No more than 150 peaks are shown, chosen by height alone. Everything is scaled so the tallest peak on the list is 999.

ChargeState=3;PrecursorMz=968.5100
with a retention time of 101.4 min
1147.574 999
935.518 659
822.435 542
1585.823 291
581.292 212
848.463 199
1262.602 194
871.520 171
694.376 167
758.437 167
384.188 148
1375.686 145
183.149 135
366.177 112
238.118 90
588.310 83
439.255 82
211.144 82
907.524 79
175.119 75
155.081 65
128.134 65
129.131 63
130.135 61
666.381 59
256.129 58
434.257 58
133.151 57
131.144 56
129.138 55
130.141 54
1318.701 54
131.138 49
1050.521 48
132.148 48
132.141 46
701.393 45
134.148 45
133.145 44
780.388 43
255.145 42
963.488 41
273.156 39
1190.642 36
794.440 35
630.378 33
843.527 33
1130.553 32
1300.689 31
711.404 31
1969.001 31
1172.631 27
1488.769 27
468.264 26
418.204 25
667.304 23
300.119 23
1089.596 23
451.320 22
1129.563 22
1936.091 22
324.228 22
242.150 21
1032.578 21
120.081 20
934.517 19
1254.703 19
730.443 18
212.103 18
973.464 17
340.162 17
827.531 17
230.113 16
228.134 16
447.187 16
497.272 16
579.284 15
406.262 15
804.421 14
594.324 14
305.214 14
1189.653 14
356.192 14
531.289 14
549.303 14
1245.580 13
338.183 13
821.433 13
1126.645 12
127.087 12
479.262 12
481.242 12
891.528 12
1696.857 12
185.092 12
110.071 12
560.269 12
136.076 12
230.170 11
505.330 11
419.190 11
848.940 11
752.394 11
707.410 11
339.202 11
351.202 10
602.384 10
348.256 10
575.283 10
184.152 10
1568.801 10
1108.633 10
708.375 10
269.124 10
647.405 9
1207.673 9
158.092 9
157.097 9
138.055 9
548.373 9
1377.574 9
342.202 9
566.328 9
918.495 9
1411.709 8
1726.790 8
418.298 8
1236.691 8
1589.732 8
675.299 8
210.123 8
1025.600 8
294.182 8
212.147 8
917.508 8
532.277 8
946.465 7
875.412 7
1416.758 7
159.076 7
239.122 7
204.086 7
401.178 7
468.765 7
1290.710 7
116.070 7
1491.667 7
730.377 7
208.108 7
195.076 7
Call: [TMTpro]-EM[Oxidation]IQLPGTQPILDPSDFLGLQDR
Certainty: 99%
Formula: C122[13C]7H208N30[15N]2O41S | Calculated mass: 2902.5071 Da | Precursor error: +0.4 ppm | Matched intensity: 87% | Backbone bonds with an ion: 21 of 22 | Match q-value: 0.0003 | Protein match: NADPH:adrenodoxin oxidoreductase, mitochondrial (Fdxr, P56522) | Protein's organism: Rattus norvegicus | Neutral mass: 2902.508 Da | Residues the ladder does not order: Q21-D22
Marked peaks: 120.081 is immonium F, 127.087 is PG-28 internal, 128.134 is reporter, 129.131 is reporter, 129.138 is reporter, 130.135 is reporter, 130.141 is reporter, 131.138 is reporter, 131.144 is reporter, 132.141 is reporter, 132.148 is reporter, 133.145 is reporter, 133.151 is reporter, 134.148 is reporter, 155.081 is PG internal, 157.097 is PS-28 internal, 158.092 is y1-17, 159.076 is GT internal, 175.119 is y1, 183.149 is LP-28 internal, 184.152 is LP-28 internal isotope, 185.092 is PS internal, 211.144 is LP internal, 212.103 is TQ-18 internal, 212.147 is LP internal isotope, 230.113 is TQ internal, 238.118 is PGT-18 internal, 239.122 is PGT-18 internal isotope, 242.150 is IQ internal, 256.129 is PGT internal, 300.119 is DPS internal, 305.214 is whole tag, 324.228 is PIL internal, 339.202 is QLP internal, 342.202 is ILD internal, 351.202 is y6^2, 384.188 is PGTQ internal, 401.178 is y3-17, 406.262 is a1, 418.204 is y3, 434.257 is b1, 439.255 is PILD internal, 447.187 is PSDF internal, 481.242 is PGTQP internal, 531.289 is y4, 560.269 is PSDFL internal, 581.292 is b2, 588.310 is y5, 594.324 is PGTQPI internal, 630.378 is b3-64, 666.381 is a3, 694.376 is b3, 701.393 is y6, 758.437 is b4-64, 794.440 is a4, 804.421 is b4-18, 822.435 is b4, 848.463 is y7, 871.520 is b5-64, 907.524 is a5, 917.508 is b5-18, 918.495 is b5-17, 935.518 is b5, 946.465 is y8-17, 963.488 is y8, 1025.600 is b7-64, 1032.578 is b6, 1050.521 is y9, 1089.596 is b7, 1126.645 is b8-64, 1129.563 is y10-18, 1130.553 is y10-17, 1147.574 is y10, 1172.631 is b8-18, 1190.642 is b8, 1245.580 is y11-17, 1254.703 is b9-64, 1262.602 is y11, 1290.710 is a9, 1300.689 is b9-18, 1318.701 is b9, 1375.686 is y12, 1488.769 is y13, 1568.801 is y14-17, 1585.823 is y14, 1696.857 is y15-17, 1969.001 is y18

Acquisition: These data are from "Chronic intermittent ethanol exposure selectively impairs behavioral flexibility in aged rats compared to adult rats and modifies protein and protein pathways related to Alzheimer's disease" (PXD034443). In terms of species, the sample is from Rattus norvegicus. The sample: material: hippocampus; time: aged (70 weeks old at start); tmt mix: ethanol gavage and water gavage rats; fraction: 2. Digestion protease: trypsin. Mass spectrometer used: Q Exactive HF.